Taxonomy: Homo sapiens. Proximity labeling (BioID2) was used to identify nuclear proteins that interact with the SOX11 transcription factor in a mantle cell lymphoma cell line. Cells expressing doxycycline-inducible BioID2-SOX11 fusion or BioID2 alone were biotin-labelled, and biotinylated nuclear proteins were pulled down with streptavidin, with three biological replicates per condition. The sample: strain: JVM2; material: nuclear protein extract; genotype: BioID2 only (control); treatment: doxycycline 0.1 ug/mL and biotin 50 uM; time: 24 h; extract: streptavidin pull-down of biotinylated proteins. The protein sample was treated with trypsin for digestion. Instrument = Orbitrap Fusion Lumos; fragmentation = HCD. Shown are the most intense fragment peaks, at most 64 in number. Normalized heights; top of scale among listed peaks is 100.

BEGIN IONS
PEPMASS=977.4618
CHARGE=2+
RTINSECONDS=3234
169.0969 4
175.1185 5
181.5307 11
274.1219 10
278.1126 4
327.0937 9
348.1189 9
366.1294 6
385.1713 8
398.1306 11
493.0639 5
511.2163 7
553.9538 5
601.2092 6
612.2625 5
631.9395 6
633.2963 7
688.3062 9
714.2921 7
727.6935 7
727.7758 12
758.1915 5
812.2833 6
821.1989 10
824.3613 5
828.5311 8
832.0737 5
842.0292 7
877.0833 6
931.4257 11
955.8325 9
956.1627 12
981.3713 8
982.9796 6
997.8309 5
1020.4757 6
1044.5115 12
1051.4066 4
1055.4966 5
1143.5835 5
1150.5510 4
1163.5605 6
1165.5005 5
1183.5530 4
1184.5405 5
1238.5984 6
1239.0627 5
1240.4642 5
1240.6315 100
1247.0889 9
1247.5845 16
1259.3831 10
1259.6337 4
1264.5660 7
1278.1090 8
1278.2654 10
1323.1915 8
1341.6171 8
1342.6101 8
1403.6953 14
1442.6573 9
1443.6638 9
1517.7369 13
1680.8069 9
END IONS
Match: LC(cam)YNYPVIQNYYTSR, 99%
Mods: carbamidomethylation on C2
Monoisotopic mass: 1952.9091 Da
Intensity explained: 36%
Bonds covered: 8 of 14
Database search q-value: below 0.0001
Precursor neutral mass: 1952.909 Da
Order not shown by the fragments: L1-C2, Q9-S14
Assignments:
175.1185	y1
931.4257	y7
1044.5115	y8
1143.5835	y9
1240.6315	y10
1403.6953	y11
1517.7369	y12
1680.8069	y13
274.1219	b2
714.2921	b5
1247.5845	b10-H2O
601.2092	int C(cam)YNY